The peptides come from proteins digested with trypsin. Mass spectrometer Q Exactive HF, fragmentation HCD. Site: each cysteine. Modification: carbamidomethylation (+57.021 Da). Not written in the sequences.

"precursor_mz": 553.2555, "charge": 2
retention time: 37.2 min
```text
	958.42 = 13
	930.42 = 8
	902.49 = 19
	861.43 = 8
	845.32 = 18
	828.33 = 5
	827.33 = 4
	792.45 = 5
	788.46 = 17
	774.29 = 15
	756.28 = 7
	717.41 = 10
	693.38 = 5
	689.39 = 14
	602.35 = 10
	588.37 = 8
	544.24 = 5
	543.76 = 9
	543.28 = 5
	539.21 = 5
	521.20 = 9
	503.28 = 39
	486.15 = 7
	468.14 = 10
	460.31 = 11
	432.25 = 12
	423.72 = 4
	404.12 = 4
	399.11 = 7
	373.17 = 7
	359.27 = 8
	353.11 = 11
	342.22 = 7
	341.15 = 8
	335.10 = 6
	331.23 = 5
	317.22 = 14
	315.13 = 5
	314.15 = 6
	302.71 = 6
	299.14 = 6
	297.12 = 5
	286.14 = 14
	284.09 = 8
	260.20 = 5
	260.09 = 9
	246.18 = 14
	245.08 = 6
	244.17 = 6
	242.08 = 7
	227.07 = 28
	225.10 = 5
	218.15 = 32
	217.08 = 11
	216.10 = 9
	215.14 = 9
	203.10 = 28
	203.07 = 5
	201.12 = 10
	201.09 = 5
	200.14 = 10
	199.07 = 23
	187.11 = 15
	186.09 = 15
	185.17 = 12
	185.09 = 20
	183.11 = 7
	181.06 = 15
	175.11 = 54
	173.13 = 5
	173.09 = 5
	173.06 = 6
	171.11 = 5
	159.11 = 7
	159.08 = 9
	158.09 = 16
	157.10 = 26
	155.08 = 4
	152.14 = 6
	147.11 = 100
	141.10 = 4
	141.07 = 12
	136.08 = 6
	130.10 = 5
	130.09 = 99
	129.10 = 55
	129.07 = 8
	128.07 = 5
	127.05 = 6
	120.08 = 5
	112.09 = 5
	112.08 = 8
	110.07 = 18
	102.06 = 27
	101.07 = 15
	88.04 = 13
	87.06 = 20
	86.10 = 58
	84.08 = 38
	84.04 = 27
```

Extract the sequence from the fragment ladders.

Precursor m/z 553.2555, charge 2+, neutral mass 1104.496 Da.

From the C-terminus, the y series, with water plus one proton (19.018) as its origin:
y1 147.11: +128.09 = K
y2 218.15: +71.04 = A
y3 317.22: +99.07 = V
y4 432.25: +115.03 = D
y5 503.28: +71.03 = A
y6 602.35: +99.07 = V
y7 689.39: +87.04 = S
y9 861.43: +172.04 = a gap that fits D + G (order open)
Last y ion to whole peptide (MH+): 244.07 = a gap that fits D + E, or M(+15.99) + P (order open)

Result: <244.07><172.04>SVADVAK, incomplete where a mass is shown.

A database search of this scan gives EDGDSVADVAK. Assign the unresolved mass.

The gap of 244.07 is ED, calculated 244.070.
The gap of 172.04 is GD, calculated 172.048.
Its calculated mass is 1104.493 Da, and the precursor gives 1104.496.

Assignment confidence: firm
Peak identities:
| m/z | ion |
|---|---|
| 84.04 | imm. E-H2O |
| 84.08 | imm. K-NH3 |
| 88.04 | imm. D |
| 102.06 | a1 |
| 129.10 | y1-H2O |
| 130.09 | y1-NH3 |
| 147.11 | y1 |
| 200.14 | y2-H2O |
| 201.12 | y2-NH3 |
| 217.08 | a2 |
| 218.15 | y2 |
| 227.07 | b2-H2O |
| 242.08 | GDS-H2O internal |
| 245.08 | b2 |
| 260.09 | GDS internal |
| 284.09 | b3-H2O |
| 286.14 | VAD internal |
| 317.22 | y3 |
| 373.17 | DSVA internal |
| 399.11 | b4-H2O |
| 432.25 | y4 |
| 486.15 | b5-H2O |
| 503.28 | y5 |
| 544.24 | prec-H2O^2 |
| 602.35 | y6 |
| 689.39 | y7 |
| 861.43 | y9 |